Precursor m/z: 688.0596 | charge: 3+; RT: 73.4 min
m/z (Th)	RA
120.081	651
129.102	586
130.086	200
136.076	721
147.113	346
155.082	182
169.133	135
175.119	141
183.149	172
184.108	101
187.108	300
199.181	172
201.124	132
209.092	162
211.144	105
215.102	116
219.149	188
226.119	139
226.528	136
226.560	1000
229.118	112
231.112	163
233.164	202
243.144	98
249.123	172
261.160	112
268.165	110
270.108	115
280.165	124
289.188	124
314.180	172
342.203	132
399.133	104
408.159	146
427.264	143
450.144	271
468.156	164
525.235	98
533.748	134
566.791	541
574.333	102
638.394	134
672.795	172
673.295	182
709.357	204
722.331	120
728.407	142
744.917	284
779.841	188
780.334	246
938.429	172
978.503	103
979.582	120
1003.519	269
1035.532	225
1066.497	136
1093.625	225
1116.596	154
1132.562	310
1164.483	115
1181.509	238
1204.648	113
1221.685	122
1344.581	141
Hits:
1) NKAIFPGIQGGPLMHVIAAK, secure
Elemental formula: C95H156N26O23S
Theoretical neutral mass: 2061.1557 Da
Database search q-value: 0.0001
Source protein: Serine hydroxymethyltransferase (glyA, H9UAC1)
Location: 249-268
Protein's organism: Fervidobacterium pennivorans
Observed mass: 2061.157 Da
Peptide ends: one end was not made by the enzyme
Residues the ladder does not order: N1-K2, P6-G7, P12-M14, H15-I17
Peaks accounted for: 120.081 (immonium F), 129.102 (y1-H2O), 130.086 (y1-NH3), 147.113 (y1), 201.124 (y2-NH3), 226.119 (b2-NH3), 243.144 (b2), 268.165 (int(PGI)), 289.188 (y3), 314.180 (b3), 427.264 (b4), 574.333 (b5), 638.394 (y6), 728.407 (b7), 744.917 (y15²⁺), 979.582 (y9), 1093.625 (y11), 1204.648 (y12-NH3), 1221.685 (y12)

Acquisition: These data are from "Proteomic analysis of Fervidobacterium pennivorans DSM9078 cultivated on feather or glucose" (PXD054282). The sample under study is from Fervidobacterium pennivorans DSM 9078. Recorded for this sample: strain: DSM 9078; genome: CP003260. The digesting enzyme was trypsin. Analysis was carried out on Orbitrap Exploris 480.